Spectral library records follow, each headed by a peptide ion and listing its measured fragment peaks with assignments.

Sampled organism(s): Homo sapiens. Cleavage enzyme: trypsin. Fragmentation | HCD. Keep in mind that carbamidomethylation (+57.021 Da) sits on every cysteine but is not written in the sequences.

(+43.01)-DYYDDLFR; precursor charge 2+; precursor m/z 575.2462
m/z 84.082 (0.01),
m/z 86.097 (0.23) imm. L/I,
m/z 88.040 (0.06) imm. D,
m/z 89.060 (0.10),
m/z 91.055 (0.01),
m/z 97.065 (0.01),
m/z 101.072 (0.02),
m/z 110.072 (0.03),
m/z 113.060 (0.01),
m/z 115.076 (0.02),
m/z 120.081 (0.07) imm. F,
m/z 123.081 (0.02),
m/z 129.102 (0.02),
m/z 131.045 (0.08) a1,
m/z 133.086 (0.08),
m/z 136.076 (1.00) imm. Y,
m/z 137.095 (0.01),
m/z 139.076 (0.01),
m/z 147.113 (0.02),
m/z 153.091 (0.01),
m/z 155.070 (0.02),
m/z 156.077 (0.02),
m/z 159.040 (0.07) b1,
m/z 159.091 (0.01),
m/z 167.108 (0.01),
m/z 169.086 (0.04),
m/z 175.119 (0.10) y1,
m/z 177.112 (0.02),
m/z 183.102 (0.02),
m/z 187.108 (0.06),
m/z 211.618 (0.01),
m/z 229.120 (0.01) internal-DL,
m/z 229.143 (0.01),
m/z 233.093 (0.02),
m/z 233.130 (0.02),
m/z 251.102 (0.22) internal-YD-CO,
m/z 251.127 (0.01),
m/z 260.095 (0.01),
m/z 261.119 (0.01),
m/z 263.126 (0.02),
m/z 265.143 (0.01),
m/z 276.098 (0.04),
m/z 279.098 (0.05) internal-YD,
m/z 279.160 (0.01),
m/z 281.209 (0.01),
m/z 299.140 (0.08),
m/z 322.103 (0.08) b2,
m/z 322.187 (0.05) y2,
m/z 333.309 (0.01),
m/z 335.148 (0.01),
m/z 335.184 (0.02),
m/z 394.123 (0.02) internal-YDD,
m/z 435.274 (0.12) y3,
m/z 436.271 (0.02),
m/z 439.162 (0.04),
m/z 504.277 (0.01),
m/z 550.298 (0.16) y4,
m/z 613.841 (0.02),
m/z 641.338 (0.02),
m/z 665.325 (0.45) y5,
m/z 667.326 (0.02),
m/z 828.389 (0.41) y6,
m/z 991.443 (0.07) y7,
m/z 1002.524 (0.01)
Posterior probability: 99%

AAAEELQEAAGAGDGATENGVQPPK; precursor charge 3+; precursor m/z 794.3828
m/z 115.087 (0.03) a2,
m/z 129.066 (0.03) internal-AG,
m/z 129.103 (0.07) y1-H2O,
m/z 130.087 (0.04) y1-NH3,
m/z 143.083 (0.04) b2,
m/z 147.114 (0.08) y1,
m/z 155.082 (0.03) internal-AT-H2O,
m/z 169.098 (0.02),
m/z 173.057 (0.03) internal-GD,
m/z 173.093 (0.03) internal-AT,
m/z 175.120 (0.03),
m/z 195.114 (0.02) internal-PP,
m/z 201.089 (0.07) internal-AE,
m/z 208.109 (0.03),
m/z 213.125 (0.04),
m/z 214.120 (0.04) b3,
m/z 226.120 (0.02) internal-QP,
m/z 226.156 (0.10) y2-H2O,
m/z 230.115 (0.03) internal-GAT,
m/z 231.099 (0.03) internal-TE,
m/z 241.084 (0.04) internal-EE-H2O,
m/z 242.151 (0.03) internal-LQ,
m/z 244.167 (0.28) y2,
m/z 255.112 (0.02),
m/z 258.110 (0.01) internal-QE,
m/z 259.094 (0.03) internal-EE,
m/z 271.142 (0.03) internal-NGV,
m/z 301.117 (0.06) internal-ENG,
m/z 311.138 (0.03) internal-QEA-H2O,
m/z 312.122 (0.03) internal-AEE-H2O,
m/z 323.210 (0.08) y3-H2O,
m/z 325.153 (0.04) b4-H2O,
m/z 329.147 (0.04) internal-QEA,
m/z 330.131 (0.06) internal-AEE,
m/z 337.154 (0.03),
m/z 341.220 (1.00) y3,
m/z 343.164 (0.03) b4,
m/z 355.165 (0.03),
m/z 367.199 (0.02),
m/z 382.175 (0.04),
m/z 383.162 (0.04),
m/z 393.180 (0.03),
m/z 401.169 (0.03) internal-AAEE,
m/z 451.270 (0.04) y4-H2O,
m/z 452.253 (0.08) y4-NH3,
m/z 454.198 (0.03) b5-H2O,
m/z 469.280 (0.04) y4,
m/z 472.208 (0.03) b5,
m/z 583.245 (0.03),
m/z 585.292 (0.03) b6,
m/z 625.372 (0.07) y6,
m/z 680.342 (0.02),
m/z 705.379 (0.04),
m/z 713.355 (0.05) b7,
m/z 739.417 (0.11) y7,
m/z 750.438 (0.03),
m/z 777.359 (0.16),
m/z 842.399 (0.04) b8,
m/z 868.456 (0.05) y8,
m/z 913.426 (0.04) b9,
m/z 969.508 (0.09) y9,
m/z 970.493 (0.06),
m/z 984.457 (0.03),
m/z 1097.557 (0.02) y11
Posterior probability: 99%

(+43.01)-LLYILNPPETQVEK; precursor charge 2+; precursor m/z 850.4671
m/z 120.081 (0.25),
m/z 129.102 (0.07) a1,
m/z 136.076 (0.14) imm. Y,
m/z 147.113 (0.06) y1,
m/z 157.097 (0.13) b1,
m/z 158.056 (0.14),
m/z 200.103 (0.25),
m/z 219.150 (0.05),
m/z 228.134 (0.05) internal-LN,
m/z 244.165 (0.12),
m/z 247.145 (0.04),
m/z 249.160 (0.05) internal-LY-CO,
m/z 270.181 (0.59) b2,
m/z 277.155 (0.08) internal-LY,
m/z 315.130 (0.04),
m/z 319.177 (0.06),
m/z 321.119 (0.12),
m/z 347.171 (0.56),
m/z 375.197 (0.04),
m/z 382.141 (0.05),
m/z 390.239 (0.08) internal-LYI,
m/z 405.250 (0.05) a3,
m/z 407.232 (0.04),
m/z 433.245 (0.80) b3,
m/z 439.160 (0.05),
m/z 446.240 (0.25),
m/z 524.215 (0.04),
m/z 546.329 (0.45) b4,
m/z 565.335 (0.03),
m/z 604.332 (0.04) y5,
m/z 619.310 (0.09),
m/z 643.318 (0.08),
m/z 652.331 (0.05) internal-PPETQV,
m/z 659.415 (0.07) b5,
m/z 661.330 (0.04),
m/z 730.450 (0.07),
m/z 733.352 (0.07),
m/z 742.389 (0.05),
m/z 781.372 (0.04),
m/z 808.434 (0.07),
m/z 825.451 (0.27),
m/z 830.424 (0.09) y7,
m/z 862.394 (0.07),
m/z 909.472 (0.04) y8-H2O,
m/z 925.400 (0.05),
m/z 927.479 (1.00) y8,
m/z 938.536 (0.23),
m/z 975.478 (0.10),
m/z 994.536 (0.05),
m/z 1017.592 (0.05),
m/z 1024.493 (0.04) y9-NH3,
m/z 1037.604 (0.07),
m/z 1041.522 (0.31) y9,
m/z 1052.491 (0.06),
m/z 1065.570 (0.09),
m/z 1088.577 (0.09),
m/z 1089.566 (0.05),
m/z 1124.637 (0.15),
m/z 1154.607 (0.21) y10,
m/z 1178.643 (0.04),
m/z 1235.667 (0.09),
m/z 1252.696 (0.14),
m/z 1267.693 (0.07) y11,
m/z 1351.759 (0.04)
Posterior probability: 99%

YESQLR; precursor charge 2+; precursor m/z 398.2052
m/z 119.050 (0.05),
m/z 120.074 (0.01),
m/z 120.082 (0.30),
m/z 129.066 (0.02),
m/z 129.103 (0.03),
m/z 130.050 (0.02),
m/z 130.087 (0.02),
m/z 136.077 (0.65) imm. Y,
m/z 147.045 (0.05),
m/z 147.114 (0.03),
m/z 158.093 (0.02) y1-NH3,
m/z 167.082 (0.02),
m/z 175.120 (0.26) y1,
m/z 183.114 (0.08),
m/z 195.078 (0.12),
m/z 199.074 (0.06),
m/z 202.087 (0.11),
m/z 213.088 (0.11),
m/z 216.099 (0.02) internal-SQ,
m/z 220.099 (0.01),
m/z 223.072 (0.02),
m/z 231.099 (0.02),
m/z 232.143 (0.01),
m/z 235.109 (0.08),
m/z 239.103 (0.06),
m/z 241.083 (0.25),
m/z 247.109 (0.02),
m/z 255.199 (0.01),
m/z 259.142 (0.01),
m/z 265.120 (0.54) a2,
m/z 272.174 (0.02),
m/z 276.168 (0.66),
m/z 288.204 (0.04) y2,
m/z 293.115 (0.18) b2,
m/z 299.163 (0.02),
m/z 303.177 (0.01),
m/z 305.991 (0.01),
m/z 333.216 (0.02),
m/z 338.099 (0.04),
m/z 343.211 (0.12),
m/z 353.148 (0.08),
m/z 356.111 (0.11),
m/z 405.226 (0.02),
m/z 407.193 (0.01),
m/z 416.261 (0.02) y3,
m/z 423.238 (0.30),
m/z 434.263 (0.11),
m/z 442.279 (0.05),
m/z 452.216 (0.01),
m/z 475.188 (0.02),
m/z 485.282 (0.02) y4-H2O,
m/z 503.297 (1.00) y4,
m/z 520.255 (0.07),
m/z 521.247 (0.01),
m/z 533.335 (0.02),
m/z 538.265 (0.47),
m/z 556.325 (0.08),
m/z 567.291 (0.01),
m/z 614.333 (0.11) y5-H2O,
m/z 615.329 (0.04),
m/z 632.340 (0.28) y5,
m/z 642.281 (0.02),
m/z 660.284 (0.06),
m/z 697.371 (0.09)
Posterior probability: 98%